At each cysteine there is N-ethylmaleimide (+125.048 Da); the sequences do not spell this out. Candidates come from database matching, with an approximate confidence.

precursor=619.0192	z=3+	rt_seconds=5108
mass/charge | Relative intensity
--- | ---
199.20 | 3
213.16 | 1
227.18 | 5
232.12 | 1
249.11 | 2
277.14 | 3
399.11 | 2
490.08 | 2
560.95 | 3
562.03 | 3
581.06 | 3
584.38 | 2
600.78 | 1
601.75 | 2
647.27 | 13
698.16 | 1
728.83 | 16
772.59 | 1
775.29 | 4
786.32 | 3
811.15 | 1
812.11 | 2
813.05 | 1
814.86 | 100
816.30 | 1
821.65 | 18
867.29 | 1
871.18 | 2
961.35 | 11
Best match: LIGDYPVIGIRPTIDGR (confidence 99%)
Modified residues: none; Theoretical neutral mass: 1854.0363 Da; Intensity explained: 71%; Bonds covered: 5 of 16; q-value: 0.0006; Order not fixed by the main ion series: P6-P12, T13-R17
Explained peaks:
m/z 560.95: y5+
m/z 647.27: y12++
m/z 728.83: y13++ +Y
m/z 786.32: y14++ +D
m/z 814.86: y15++ +G
m/z 227.18: b2+ +LI
m/z 399.11: b4+ +GD
m/z 562.03: b5+ +Y
m/z 199.20: a2+

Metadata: The digest was prepared with trypsin. Fragmentation: CID; instrument: Orbitrap Fusion Lumos. Expect fragment mass errors of up to 0.5 m/z.